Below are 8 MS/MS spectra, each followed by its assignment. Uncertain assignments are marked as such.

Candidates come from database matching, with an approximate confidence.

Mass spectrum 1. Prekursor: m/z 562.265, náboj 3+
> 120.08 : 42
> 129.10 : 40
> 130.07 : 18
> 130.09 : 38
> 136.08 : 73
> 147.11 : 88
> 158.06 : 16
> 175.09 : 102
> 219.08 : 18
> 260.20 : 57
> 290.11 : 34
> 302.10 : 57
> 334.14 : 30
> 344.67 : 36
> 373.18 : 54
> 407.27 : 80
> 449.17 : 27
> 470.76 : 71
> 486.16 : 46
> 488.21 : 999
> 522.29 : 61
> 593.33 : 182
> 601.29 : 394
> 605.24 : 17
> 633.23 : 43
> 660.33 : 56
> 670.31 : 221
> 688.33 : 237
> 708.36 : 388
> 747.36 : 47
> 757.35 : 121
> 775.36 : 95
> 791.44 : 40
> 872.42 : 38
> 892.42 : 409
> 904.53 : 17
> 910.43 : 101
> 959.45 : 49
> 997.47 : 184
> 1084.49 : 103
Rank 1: RTDDISSW[Oxidation]DADFLK
ID confidence: 90%
Matched peaks:
y1: 147.11
y2: 260.20
y3: 407.27
y4: 522.29
y5: 593.33
y6: 708.36
y7: 910.43
y8: 997.47
y9: 1084.49
b3: 373.18
b4: 488.21
b5: 601.29
b6: 688.33
b6++: 344.67
b7: 775.36
y1-H2O: 129.10
y1-NH3: 130.09
y7-H2O: 892.42
b6-H2O: 670.31
b7-H2O: 757.35
a6: 660.33
internal SW[Oxidation]: 290.11
internal DAD: 302.10
internal ADF: 334.14
internal DADF: 449.17
immonium F: 120.08

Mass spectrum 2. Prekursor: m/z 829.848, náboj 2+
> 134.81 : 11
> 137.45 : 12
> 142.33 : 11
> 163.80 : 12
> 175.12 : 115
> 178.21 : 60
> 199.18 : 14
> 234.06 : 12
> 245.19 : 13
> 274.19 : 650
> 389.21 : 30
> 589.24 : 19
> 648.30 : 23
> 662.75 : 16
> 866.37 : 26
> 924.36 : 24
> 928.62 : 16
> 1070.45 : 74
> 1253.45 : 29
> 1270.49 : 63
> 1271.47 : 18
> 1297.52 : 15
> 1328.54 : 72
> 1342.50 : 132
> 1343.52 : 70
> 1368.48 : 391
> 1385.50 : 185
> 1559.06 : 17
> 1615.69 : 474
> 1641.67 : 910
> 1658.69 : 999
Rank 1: [Carbamyl]-MREEGFMSGSDDVR
ID confidence: 85%
Matched peaks:
y1: 175.12
y2: 274.19
y3: 389.21
y6: 648.30
y8: 866.37
y10: 1070.45
y12: 1328.54
b4: 589.24
b7: 924.36
b11: 1270.49
b12: 1385.50
b11-NH3: 1253.45
b12-NH3: 1368.48
precursor: 1658.69

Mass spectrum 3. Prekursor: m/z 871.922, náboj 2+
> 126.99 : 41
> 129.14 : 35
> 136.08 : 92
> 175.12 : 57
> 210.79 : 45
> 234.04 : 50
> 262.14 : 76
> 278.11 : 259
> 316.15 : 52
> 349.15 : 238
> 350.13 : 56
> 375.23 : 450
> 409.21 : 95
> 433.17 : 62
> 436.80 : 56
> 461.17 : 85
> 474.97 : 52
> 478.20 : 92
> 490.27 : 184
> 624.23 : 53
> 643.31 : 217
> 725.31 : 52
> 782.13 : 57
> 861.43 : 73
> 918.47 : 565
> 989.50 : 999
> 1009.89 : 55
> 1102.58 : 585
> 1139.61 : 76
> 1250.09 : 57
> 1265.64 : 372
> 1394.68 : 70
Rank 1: YNAEYIAGGSVQN[Deamidated]SLR
ID confidence: 99%
Matched peaks:
y1: 175.12
y3: 375.23
y4: 490.27
y8: 861.43
y9: 918.47
y10: 989.50
y11: 1102.58
y12: 1265.64
y13: 1394.68
b2: 278.11
b3: 349.15
b4: 478.20
b4-NH3: 461.17
b5-NH3: 624.23
internal N[Deamidated]SL: 316.15
immonium Y: 136.08

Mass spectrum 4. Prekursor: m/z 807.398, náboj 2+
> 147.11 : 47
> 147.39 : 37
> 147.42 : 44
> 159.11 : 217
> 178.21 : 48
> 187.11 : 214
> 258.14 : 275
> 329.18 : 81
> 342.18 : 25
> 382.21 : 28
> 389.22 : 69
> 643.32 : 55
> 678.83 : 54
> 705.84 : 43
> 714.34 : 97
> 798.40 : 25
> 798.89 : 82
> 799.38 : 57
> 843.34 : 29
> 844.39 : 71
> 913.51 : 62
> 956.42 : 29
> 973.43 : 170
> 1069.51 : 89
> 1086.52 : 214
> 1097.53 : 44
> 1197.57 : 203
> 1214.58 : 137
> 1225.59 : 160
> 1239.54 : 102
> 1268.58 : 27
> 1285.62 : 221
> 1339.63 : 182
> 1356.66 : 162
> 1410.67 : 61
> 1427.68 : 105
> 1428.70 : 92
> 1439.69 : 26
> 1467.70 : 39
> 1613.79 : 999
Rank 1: SVAAAQIEYAAQNQK plus a sodium ion in place of a proton (+21.982 Da), site not determined
ID confidence: 90%
Matched peaks:
y1: 147.11
y3: 389.22
y8: 973.43
y9: 1086.52
y10: 1214.58
y11: 1285.62
y11++: 643.32
y12: 1356.66
y12++: 678.83
y13: 1427.68
y13++: 714.34
b2: 187.11
b3: 258.14
b4: 329.18
b11: 1097.53
b12: 1225.59
b13: 1339.63
b14: 1467.70
y8-NH3: 956.42
y9-NH3: 1069.51
y10-NH3: 1197.57
y11-NH3: 1268.58
y13-NH3: 1410.67
y13-NH3++: 705.84
b5-H2O: 382.21
a2: 159.11
a14: 1439.69
precursor-H2O++: 798.40
precursor-NH3++: 798.89
precursor: 1613.79
internal AAAQ: 342.18

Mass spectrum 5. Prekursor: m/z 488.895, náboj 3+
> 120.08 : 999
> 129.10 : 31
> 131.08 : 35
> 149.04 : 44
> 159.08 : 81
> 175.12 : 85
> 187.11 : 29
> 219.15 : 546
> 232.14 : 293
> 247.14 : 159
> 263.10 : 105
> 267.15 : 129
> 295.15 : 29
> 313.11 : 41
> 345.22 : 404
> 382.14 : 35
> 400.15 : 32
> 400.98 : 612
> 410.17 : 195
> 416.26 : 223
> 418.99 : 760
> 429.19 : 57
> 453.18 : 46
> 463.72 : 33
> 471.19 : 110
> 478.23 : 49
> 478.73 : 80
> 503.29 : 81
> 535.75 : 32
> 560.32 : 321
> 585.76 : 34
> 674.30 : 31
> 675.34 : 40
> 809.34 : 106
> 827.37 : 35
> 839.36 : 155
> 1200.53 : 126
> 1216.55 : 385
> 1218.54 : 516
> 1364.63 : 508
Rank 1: VFFDVSADGSALGR with an aluminium ion in place of three protons (+23.958 Da) (unlocalised)
ID confidence: 90%
Matched peaks:
y1: 175.12
y2: 232.14
y3: 345.22
y4: 416.26
y5: 503.29
y6: 560.32
y9++: 429.19
y10++: 478.73
y12: 1218.54
b2: 247.14
y9-H2O: 839.36
y12-H2O: 1200.53
y13-H2O++: 674.30
a2: 219.15
internal SA-CO: 131.08
internal SA: 159.08
internal VS: 187.11
internal FD: 263.10
internal FF-CO: 267.15
internal FF: 295.15
internal FFD: 410.17
immonium F: 120.08

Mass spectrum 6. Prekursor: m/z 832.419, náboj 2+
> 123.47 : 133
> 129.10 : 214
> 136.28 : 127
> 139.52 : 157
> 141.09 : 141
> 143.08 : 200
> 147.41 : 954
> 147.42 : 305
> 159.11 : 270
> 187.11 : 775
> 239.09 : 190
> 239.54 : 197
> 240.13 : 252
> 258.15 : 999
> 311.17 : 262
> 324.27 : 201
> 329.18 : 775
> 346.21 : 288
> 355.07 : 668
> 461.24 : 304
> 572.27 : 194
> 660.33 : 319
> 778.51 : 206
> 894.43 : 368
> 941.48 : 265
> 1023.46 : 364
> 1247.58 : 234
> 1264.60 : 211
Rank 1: SVAAAQIEYAAQN[Deamidated]QKA
ID confidence: 98%
Matched peaks:
y3: 346.21
y4: 461.24
y6: 660.33
y8: 894.43
y9: 1023.46
y11: 1264.60
b2: 187.11
b3: 258.15
b4: 329.18
y5-NH3: 572.27
y11-NH3: 1247.58
b3-H2O: 240.13
b4-H2O: 311.17
a2: 159.11
internal AA: 143.08

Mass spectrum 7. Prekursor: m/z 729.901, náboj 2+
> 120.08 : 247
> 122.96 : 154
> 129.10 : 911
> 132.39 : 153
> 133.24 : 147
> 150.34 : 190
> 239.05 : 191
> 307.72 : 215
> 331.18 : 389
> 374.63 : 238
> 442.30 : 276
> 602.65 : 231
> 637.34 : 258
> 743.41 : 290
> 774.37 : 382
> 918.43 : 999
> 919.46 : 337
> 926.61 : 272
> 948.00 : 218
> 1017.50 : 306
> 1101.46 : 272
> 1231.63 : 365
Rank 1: KVTIVGSPEAQW[Oxidation]K
ID confidence: 35%
Matched peaks:
y6: 774.37
y8: 918.43
y9: 1017.50
y11: 1231.63
b4: 442.30
y1-H2O: 129.10
y2-H2O: 331.18

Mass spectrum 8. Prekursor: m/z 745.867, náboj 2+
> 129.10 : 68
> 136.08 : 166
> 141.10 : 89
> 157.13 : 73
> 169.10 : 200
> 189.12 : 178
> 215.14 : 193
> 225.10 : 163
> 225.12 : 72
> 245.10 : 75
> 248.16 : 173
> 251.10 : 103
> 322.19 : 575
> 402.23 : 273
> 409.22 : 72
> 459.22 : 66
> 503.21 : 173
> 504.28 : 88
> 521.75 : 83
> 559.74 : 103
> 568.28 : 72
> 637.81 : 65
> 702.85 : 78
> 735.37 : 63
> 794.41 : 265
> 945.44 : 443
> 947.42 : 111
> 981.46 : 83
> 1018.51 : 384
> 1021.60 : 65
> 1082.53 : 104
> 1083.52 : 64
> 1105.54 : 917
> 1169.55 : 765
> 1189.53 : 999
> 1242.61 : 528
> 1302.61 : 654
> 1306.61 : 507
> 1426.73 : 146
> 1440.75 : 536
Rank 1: ALHSSGQLEPM[Oxidation]LIG and a sodium ion in place of a proton (+21.982 Da), position not fixed by the fragments
ID confidence: 85%
Alternative assignments: ALHSSGQLEP[Oxidation]MLIG + a sodium ion in place of a proton (+21.982 Da) (site open) - 5%
These differ only in where the modification sits.
Matched peaks (best match):
y2: 189.12
y11: 1169.55
y12: 1306.61
b3: 322.19
b4: 409.22
b8: 794.41
b9: 945.44
b10++: 521.75
b11: 1189.53
b12: 1302.61
y12-CH4SO: 1242.61
a2: 157.13
internal HS: 225.10
internal PM[Oxidation]: 245.10

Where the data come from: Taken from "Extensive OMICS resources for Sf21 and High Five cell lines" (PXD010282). Organisms in this study: Spodoptera frugiperda and Trichoplusia ni. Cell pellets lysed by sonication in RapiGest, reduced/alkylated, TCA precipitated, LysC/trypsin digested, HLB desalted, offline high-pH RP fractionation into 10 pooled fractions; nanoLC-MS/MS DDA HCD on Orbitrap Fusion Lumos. Protease for the digest: trypsin. Fragment m/z values are singly charged equivalents where a charge could be assigned, and as recorded otherwise.